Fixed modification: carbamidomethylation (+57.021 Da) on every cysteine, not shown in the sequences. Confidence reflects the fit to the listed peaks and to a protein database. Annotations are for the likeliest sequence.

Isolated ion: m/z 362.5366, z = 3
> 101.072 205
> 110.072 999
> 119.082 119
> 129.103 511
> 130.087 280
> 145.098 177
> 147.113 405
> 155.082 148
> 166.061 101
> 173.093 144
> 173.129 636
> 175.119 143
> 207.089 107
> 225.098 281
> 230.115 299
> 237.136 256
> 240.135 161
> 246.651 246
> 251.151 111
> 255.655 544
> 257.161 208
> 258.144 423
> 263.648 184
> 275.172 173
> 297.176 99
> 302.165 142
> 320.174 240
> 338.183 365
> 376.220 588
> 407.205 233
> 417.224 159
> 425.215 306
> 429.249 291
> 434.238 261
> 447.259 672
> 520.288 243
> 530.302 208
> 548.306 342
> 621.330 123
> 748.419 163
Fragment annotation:
mz,ion
147.113,y(1)
275.172,y(2)
376.220,y(3)
447.259,y(4)
548.306,y(5)
748.419,y(7)
338.183,b(3)
425.215,b(4)
320.174,b(6)++
129.103,y(1)-H2O
130.087,y(1)-NH3
257.161,y(2)-H2O
258.144,y(2)-NH3
429.249,y(4)-H2O
434.238,y(8)-H2O++
407.205,b(4)-H2O
520.288,b(5)-H2O
621.330,b(6)-H2O
173.129,a(2)
145.098,TA-CO internal
155.082,TA-H2O internal
173.093,TA internal
207.089,HS-H2O internal
225.098,HS internal
230.115,TQ internal
237.136,VH internal
101.072,Imm-Q
110.072,Imm-H
Shortlist:
  TVHSLTATQK [50%]
  TVHSITATQK [50%]
These differ only by I and L, which have the same mass.
Observed mass: 1084.588 Da

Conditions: The digest was prepared with trypsin. The experiment used HCD for fragmentation.